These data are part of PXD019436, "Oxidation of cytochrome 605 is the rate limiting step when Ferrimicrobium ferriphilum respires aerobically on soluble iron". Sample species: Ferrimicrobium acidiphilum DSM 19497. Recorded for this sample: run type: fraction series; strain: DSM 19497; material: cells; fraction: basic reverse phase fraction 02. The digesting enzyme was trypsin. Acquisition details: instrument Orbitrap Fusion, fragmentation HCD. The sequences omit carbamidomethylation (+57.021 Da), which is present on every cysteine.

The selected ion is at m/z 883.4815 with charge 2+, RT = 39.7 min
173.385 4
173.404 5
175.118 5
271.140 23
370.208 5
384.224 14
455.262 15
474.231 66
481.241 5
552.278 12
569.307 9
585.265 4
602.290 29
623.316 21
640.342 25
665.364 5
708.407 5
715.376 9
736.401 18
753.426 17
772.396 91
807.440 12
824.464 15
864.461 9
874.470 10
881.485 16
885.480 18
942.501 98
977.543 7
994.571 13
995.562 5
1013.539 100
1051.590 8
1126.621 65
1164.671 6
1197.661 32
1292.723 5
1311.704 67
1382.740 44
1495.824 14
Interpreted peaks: y1+ at 175.118, b3+ at 271.140, internal LANA at 370.208, b4+ at 384.224, b5+ at 455.262, y4+ at 474.231, b6-NH3+ at 552.278, b6+ at 569.307, y5-NH3+ at 585.265, y5+ at 602.290, b7-NH3+ at 623.316, b7+ at 640.342, y6+ at 715.376, b8-NH3+ at 736.401, b8+ at 753.426, y7+ at 772.396, b9-NH3+ at 807.440, b9+ at 824.464, b10-NH3+ at 864.461, precursor-H2O++ at 874.470, b10+ at 881.485, y8+ at 885.480, y9+ at 942.501, b11-NH3+ at 977.543, b11+ at 994.571, y10+ at 1013.539, b12+ at 1051.590, y11+ at 1126.621, b13+ at 1164.671, y12+ at 1197.661, b14+ at 1292.723, y13+ at 1311.704, y14+ at 1382.740, y15+ at 1495.824
Suggested sequence: AAQLANALAGIGIQPSDR, probability 99%
Modified residues: none
Elemental formula: C75H128N24O25
Precursor mass error: +0.1 ppm
Matched intensity: 97%
Backbone bonds with an ion: 13 of 17
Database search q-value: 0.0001
Protein's organism: Ferrimicrobium acidiphilum
Measured neutral mass: 1764.948 Da